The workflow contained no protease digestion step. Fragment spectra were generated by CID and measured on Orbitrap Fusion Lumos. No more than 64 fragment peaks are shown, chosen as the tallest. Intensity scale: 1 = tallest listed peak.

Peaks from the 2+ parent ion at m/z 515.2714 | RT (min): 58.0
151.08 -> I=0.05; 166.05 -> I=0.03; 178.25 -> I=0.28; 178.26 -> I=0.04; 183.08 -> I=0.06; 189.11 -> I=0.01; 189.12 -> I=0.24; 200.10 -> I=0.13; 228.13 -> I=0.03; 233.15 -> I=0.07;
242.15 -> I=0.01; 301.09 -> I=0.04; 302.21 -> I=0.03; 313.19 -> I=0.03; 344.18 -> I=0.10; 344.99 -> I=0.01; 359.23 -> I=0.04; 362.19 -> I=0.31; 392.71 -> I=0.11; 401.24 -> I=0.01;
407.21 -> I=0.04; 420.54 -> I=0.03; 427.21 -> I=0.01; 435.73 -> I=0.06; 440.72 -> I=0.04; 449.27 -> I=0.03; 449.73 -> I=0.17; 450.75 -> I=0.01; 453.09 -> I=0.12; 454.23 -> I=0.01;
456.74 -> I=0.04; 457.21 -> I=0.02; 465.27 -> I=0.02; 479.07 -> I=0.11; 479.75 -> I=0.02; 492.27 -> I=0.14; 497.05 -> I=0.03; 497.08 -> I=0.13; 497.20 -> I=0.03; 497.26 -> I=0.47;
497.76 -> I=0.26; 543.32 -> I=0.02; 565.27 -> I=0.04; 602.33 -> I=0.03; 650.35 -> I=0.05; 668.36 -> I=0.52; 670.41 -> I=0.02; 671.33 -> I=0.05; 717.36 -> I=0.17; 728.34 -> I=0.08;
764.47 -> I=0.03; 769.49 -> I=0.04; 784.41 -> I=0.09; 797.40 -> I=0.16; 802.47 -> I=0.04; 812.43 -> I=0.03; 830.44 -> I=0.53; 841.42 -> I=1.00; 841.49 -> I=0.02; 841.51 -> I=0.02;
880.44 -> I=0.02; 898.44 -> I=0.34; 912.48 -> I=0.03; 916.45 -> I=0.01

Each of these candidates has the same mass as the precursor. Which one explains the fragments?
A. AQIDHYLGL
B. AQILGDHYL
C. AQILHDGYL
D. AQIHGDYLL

A. Totals of matched b and y ions: 14 for A, 7 for B, 7 for C and 7 for D.

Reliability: secure, 99%
Peak annotations: 183.08 (b2-NH3) | 189.12 (y2) | 200.10 (b2) | 242.15 (int QI) | 302.21 (y3) | 313.19 (b3) | 440.72 (b8-H2O^2) | 449.73 (b8^2) | 465.27 (y4) | 479.75 (y8^2) | 565.27 (b5) | 602.33 (y5) | 717.36 (y6) | 728.34 (b6) | 812.43 (y7-H2O) | 830.44 (y7) | 841.42 (b7) | 898.44 (b8)